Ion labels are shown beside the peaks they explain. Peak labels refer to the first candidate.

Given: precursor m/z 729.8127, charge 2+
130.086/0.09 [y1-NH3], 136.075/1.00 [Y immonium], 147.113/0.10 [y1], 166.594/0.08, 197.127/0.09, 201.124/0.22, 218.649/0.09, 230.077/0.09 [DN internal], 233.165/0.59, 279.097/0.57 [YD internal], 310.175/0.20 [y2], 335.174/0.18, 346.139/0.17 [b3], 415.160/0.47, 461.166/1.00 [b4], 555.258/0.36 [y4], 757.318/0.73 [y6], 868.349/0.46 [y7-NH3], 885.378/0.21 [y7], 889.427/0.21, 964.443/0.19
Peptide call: (pyro)-QAYDLQSDNMYK
Certainty: almost certain, 99%
Mass error: -1.7 ppm
Organism: Mus musculus
Neutral mass: 1457.611 Da

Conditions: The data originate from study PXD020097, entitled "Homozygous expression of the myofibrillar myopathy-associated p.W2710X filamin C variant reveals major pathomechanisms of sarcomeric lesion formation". Derived from Mus musculus. The study examines homozygous knock-in mice carrying the myofibrillar myopathy-associated filamin C p.W2711X truncation to uncover mechanisms of sarcomeric lesion formation. Type I and type II fibers were laser-microdissected from soleus muscle of homozygous and wild-type mice and compared by label-free spectral-counting proteomics. Sample details: material: soleus muscle fiber sarcoplasm, laser-microdissected; extract: tryptic digest. The enzyme used for digestion was trypsin. Data acquired on Q Exactive.